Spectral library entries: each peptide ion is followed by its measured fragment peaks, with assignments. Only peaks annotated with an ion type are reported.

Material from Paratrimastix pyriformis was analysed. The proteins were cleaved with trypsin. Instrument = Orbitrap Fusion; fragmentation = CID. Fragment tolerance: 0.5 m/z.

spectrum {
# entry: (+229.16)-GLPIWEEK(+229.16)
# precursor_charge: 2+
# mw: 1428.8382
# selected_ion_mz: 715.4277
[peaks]
287.19 [72%] "b1"; 372.34 [48%] "a2"; 376.23 [34%] "y1"; 400.32 [78%] "b2";
505.35 [47%] "y2"; 506.34 [19%] "y2+i"; 610.36 [16%] "b4"; 820.48 [37%] "y4";
925.46 [22%] "b6"; 1030.55 [100%] "y6"
}
Confidence in the match: very strong, 99%

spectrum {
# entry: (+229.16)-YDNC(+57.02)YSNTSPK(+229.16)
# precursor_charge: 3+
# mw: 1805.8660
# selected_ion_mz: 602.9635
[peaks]
376.26 [13%] "y1"; 473.29 [79%] "y2"; 474.18 [11%] "y2+i"; 560.28 [22%] "y3";
615.37 [9%] "b8-18^2"; 624.17 [39%] "b8^2"; 650.24 [5%] "y9^2"; 658.84 [100%] "b9-18^2";
667.77 [31%] "b9^2"; 945.28 [4%] "b5"; 1032.38 [9%] "b6"; 1146.49 [5%] "b7"
}
Confidence in the match: very strong, 99%

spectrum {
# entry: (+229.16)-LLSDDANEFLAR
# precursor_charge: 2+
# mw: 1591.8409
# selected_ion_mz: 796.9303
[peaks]
315.32 [29%] "a1"; 343.30 [86%] "b1"; 456.29 [50%] "b2"; 506.36 [24%] "y4";
749.29 [42%] "y6"; 773.24 [42%] "b5"; 788.29 [79%] "p-18^2"; 820.30 [60%] "y7";
935.49 [24%] "y8"; 1137.65 [100%] "y10"
}
Confidence in the match: very strong, 99%

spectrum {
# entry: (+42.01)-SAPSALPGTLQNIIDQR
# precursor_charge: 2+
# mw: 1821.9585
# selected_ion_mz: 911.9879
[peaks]
303.26 [6%] "y2"; 400.22 [5%] "y3-18"; 418.21 [8%] "y3"; 438.27 [17%] "b5-18";
456.20 [9%] "b5"; 531.17 [5%] "y4"; 569.19 [34%] "b6"; 627.83 [17%] "y11^2";
684.28 [7%] "y12^2"; 758.30 [6%] "y6"; 811.88 [40%] "y15^2"; 847.56 [40%] "y16^2";
902.80 [11%] "p-18^2"; 999.61 [8%] "y8"; 1037.45 [6%] "a11"; 1162.63 [8%] "b12-17";
1236.66 [6%] "y11-18"; 1254.77 [100%] "y11"; 1255.60 [10%] "y11+i"; 1275.83 [4%] "b13-17";
1292.76 [6%] "b13"; 1405.72 [9%] "b14"
}
Confidence in the match: very strong, 99%

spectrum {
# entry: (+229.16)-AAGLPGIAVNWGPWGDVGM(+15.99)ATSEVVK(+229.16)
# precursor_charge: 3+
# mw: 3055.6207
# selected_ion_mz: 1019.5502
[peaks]
376.34 [100%] "y1"; 475.45 [50%] "y2"; 514.34 [24%] "a4"; 542.32 [87%] "b4";
543.34 [26%] "b4+i"; 574.34 [30%] "y3"; 719.49 [22%] "y12^2"; 790.52 [23%] "y5";
810.43 [74%] "b14^2"; 852.15 [23%] "y14-18^2"; 880.62 [59%] "b8"; 881.53 [30%] "b8+i";
889.53 [50%] "y15^2"; 891.64 [26%] "y6"; 962.73 [21%] "y7"; 979.59 [80%] "b9";
980.59 [47%] "b9+i"; 1039.88 [55%] "y17^2"; 1093.68 [28%] "b10"; 1124.72 [40%] "y19^2";
1166.70 [60%] "y9"; 1167.66 [51%] "y9+i"; 1258.62 [40%] "y22^2"; 1279.84 [56%] "b11";
1336.78 [33%] "b12"; 1437.78 [42%] "y12"; 1778.02 [24%] "y15"; 1778.97 [21%] "y15+i"
}
Confidence in the match: very strong, 99%